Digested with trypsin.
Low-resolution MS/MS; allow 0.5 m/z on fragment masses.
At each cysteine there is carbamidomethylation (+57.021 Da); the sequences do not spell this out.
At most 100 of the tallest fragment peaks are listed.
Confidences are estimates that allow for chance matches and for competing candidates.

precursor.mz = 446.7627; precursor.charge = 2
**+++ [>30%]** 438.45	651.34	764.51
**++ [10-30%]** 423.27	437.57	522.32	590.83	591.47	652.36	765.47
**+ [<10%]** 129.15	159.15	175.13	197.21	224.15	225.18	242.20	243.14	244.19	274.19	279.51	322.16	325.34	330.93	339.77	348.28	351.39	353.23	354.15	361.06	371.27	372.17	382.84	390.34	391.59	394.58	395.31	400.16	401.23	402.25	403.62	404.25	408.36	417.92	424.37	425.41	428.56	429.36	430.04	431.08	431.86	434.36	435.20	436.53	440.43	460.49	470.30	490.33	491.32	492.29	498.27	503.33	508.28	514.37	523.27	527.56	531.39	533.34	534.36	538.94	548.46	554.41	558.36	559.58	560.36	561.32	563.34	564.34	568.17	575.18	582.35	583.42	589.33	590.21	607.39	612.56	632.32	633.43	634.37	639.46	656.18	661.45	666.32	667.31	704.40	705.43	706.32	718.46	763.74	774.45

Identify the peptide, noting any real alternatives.
#1 KLEVFTR - 0.98

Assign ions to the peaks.
175.13: y1 | 423.27: y3 | 522.32: y4 | 651.34: y5 | 764.51: y6 | 242.20: b2 | 371.27: b3 | 470.30: b4 | 225.18: b2-17 | 353.23: b3-18 | 437.57: precursor-18^2+ | 424.37: y3 M+1 | 523.27: y4 M+1 | 652.36: y5 M+1 | 765.47: y6 M+1

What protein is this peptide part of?
Regulator of chromosome condensation (CHLRE_17g742200v5, A8JEA7), residues 282 to 288.